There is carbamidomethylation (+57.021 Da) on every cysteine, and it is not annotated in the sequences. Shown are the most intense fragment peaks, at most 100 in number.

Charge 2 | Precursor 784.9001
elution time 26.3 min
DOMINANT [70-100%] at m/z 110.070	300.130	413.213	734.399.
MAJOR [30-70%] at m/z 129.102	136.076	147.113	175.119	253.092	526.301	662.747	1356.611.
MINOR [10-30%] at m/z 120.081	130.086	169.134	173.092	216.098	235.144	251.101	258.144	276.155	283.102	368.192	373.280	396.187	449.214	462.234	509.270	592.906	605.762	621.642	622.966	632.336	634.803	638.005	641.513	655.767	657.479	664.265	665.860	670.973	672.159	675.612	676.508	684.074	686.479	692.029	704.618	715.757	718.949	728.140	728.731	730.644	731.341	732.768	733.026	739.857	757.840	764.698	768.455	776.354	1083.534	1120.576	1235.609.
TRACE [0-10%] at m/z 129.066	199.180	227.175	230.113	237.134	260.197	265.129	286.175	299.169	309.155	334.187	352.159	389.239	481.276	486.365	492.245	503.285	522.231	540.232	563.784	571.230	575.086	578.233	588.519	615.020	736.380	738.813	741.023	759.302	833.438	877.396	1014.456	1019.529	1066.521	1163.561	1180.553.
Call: PVHDTSVTQTNIEK (0.99)
Modified residues: none; Molecular formula: C66H109N19O25; Calculated mass: 1567.7842 Da; Error: +0.9 ppm; Cleavages seen: 9 of 13; Source protein: Putative vesicle-associated membrane protein (Vamp) (G4VKP4); Position in protein: 267-280; Taxon: Schistosoma mansoni; Residues whose order the peaks leave open: V2-H3, S6-V7, T8-T10
Peak assignments: 110.07 [imm H], 129.10 [y1-H2O], 130.09 [y1-NH3], 147.11 [y1], 169.13 [a2], 258.14 [y2-H2O], 276.16 [y2], 334.19 [b3], 389.24 [y3], 449.21 [b4], 503.29 [y4], 736.38 [y13²⁺], 833.44 [y7], 1019.53 [y9], 1066.52 [b10], 1120.58 [y10], 1180.55 [b11], 1235.61 [y11]

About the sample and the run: Source species: Schistosoma mansoni. Conditions of this sample: material: male posterior third (back end); time: adult, 45 days after mouse infection; sex: male. Cleavage enzyme: trypsin.